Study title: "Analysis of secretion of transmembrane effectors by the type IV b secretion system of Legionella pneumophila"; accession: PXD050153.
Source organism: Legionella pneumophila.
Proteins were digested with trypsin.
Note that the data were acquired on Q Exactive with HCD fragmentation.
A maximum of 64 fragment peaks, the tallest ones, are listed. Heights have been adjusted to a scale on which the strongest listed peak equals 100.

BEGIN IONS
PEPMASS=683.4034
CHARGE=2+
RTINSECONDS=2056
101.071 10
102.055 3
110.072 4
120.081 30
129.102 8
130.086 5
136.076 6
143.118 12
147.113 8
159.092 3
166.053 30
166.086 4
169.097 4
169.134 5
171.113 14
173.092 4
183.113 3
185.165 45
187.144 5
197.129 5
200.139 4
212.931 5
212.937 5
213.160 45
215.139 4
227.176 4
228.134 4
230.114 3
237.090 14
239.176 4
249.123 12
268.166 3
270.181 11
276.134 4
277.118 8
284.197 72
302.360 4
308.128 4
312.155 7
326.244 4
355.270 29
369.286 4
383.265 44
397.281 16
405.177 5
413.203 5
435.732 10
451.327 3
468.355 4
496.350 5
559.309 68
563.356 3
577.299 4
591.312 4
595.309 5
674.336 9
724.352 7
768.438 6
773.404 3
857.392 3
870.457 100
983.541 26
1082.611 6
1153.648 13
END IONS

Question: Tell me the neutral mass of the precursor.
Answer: Neutral mass = 2 × (m/z − 1.00728) = 1364.792 Da.

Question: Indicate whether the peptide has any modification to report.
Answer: No, there is none to report.

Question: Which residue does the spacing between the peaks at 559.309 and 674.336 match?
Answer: A gap of 115.027 fits aspartate (D), residue mass 115.027.

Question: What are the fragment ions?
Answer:
m/z 870.457: y8
m/z 284.197: b3
m/z 559.309: y5
m/z 185.165: a2
m/z 213.160: b2
m/z 383.265: b4
m/z 355.270: a4
m/z 983.541: y9
m/z 171.113: internal-VA
m/z 1153.648: y11
m/z 143.118: internal-VA-CO
m/z 270.181: internal-VAV
m/z 435.732: y8²⁺
m/z 674.336: y6
m/z 129.102: y1-H2O
m/z 147.113: y1
m/z 312.155: internal-PVD
m/z 1082.611: y10
m/z 169.134: internal-PV-CO
m/z 595.309: internal-PVDPSV
m/z 413.203: internal-PSVE
m/z 130.086: y1-NH3
m/z 496.350: b5
m/z 197.129: internal-PV
m/z 468.355: a5
m/z 773.404: y7
m/z 102.055: imm E

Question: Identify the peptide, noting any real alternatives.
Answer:
1. LVAVIPVDPSVEK [0.99]

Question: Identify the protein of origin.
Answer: Arginine--tRNA ligase (argS, Q5ZTX7), residues 69 to 81.

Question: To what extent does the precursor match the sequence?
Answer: By calculation the m/z is 683.4030, which means an error of +0.5 ppm.